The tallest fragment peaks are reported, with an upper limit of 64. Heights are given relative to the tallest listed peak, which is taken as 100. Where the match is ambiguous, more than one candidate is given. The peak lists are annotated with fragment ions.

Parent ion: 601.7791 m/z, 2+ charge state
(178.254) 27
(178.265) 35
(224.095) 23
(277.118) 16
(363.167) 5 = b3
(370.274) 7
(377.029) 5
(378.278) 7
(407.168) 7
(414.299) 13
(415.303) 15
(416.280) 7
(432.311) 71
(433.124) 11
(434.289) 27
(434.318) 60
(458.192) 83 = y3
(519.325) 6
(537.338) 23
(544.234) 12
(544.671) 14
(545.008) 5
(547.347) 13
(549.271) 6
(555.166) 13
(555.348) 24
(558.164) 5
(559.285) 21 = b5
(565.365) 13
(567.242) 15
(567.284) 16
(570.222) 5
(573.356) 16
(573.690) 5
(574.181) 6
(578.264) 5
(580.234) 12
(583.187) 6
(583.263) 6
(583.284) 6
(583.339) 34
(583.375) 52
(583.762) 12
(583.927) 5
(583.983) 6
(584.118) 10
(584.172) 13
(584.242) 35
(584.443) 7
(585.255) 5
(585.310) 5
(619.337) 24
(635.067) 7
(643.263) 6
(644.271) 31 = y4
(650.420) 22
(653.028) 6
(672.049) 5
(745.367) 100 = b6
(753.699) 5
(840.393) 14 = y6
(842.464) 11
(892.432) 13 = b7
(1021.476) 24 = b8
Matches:
* NTFPVWFEY: near certain, 99%
Chemical formula: C61H75N11O15; Species: Homo sapiens; Precursor neutral mass: 1201.544 Da; Order not fixed by the main ion series: N1-F3, P4-V5

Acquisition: Species sampled: Homo sapiens. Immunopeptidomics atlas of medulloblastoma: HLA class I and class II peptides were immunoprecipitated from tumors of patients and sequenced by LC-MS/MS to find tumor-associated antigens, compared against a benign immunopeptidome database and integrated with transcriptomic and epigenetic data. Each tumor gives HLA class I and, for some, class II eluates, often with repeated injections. Sample details: material: brain tumor tissue; clinical group: medulloblastoma; extract: HLA class I immunoprecipitation (W6/32). Enzyme: none (no digestion step). Instrument: Orbitrap Fusion Lumos; fragmentation: CID.